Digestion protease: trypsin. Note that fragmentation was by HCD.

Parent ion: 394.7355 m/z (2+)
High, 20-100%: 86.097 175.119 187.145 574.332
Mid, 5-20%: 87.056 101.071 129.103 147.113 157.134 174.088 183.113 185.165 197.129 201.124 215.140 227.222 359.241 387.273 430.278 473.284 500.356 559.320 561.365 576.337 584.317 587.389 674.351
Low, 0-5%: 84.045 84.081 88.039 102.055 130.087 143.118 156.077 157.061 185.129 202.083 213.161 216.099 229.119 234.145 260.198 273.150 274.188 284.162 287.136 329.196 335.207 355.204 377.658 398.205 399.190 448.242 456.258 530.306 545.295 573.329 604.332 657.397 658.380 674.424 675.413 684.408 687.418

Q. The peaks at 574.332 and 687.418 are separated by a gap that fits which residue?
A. They sit 113.086 apart, and that matches leucine or isoleucine (L/I) (residue mass 113.084).

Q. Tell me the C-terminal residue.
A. Arginine, written R.

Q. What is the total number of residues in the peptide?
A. It contains 7 residues.

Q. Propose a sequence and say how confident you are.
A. TLTNALR (0.95)

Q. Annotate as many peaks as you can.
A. {"Imm-L/I": 86.097, "Imm-N": 87.056, "internal AL-CO": 157.134, "y1": 175.119, "internal AL": 185.129, "a2": 187.145, "b2-H2O": 197.129, "b2": 215.140, "internal TN": 216.099, "internal TNA": 287.136, "y6-H2O++": 335.207, "y3": 359.241, "y4-NH3": 456.258, "y4": 473.284, "y5": 574.332, "y6": 687.418}

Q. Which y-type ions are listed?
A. y1, y3, y4, y5 and y6.

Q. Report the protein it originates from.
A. 26S proteasome non-ATPase regulatory subunit 3 (psmd3, Q6NYV1), residues 277 to 283.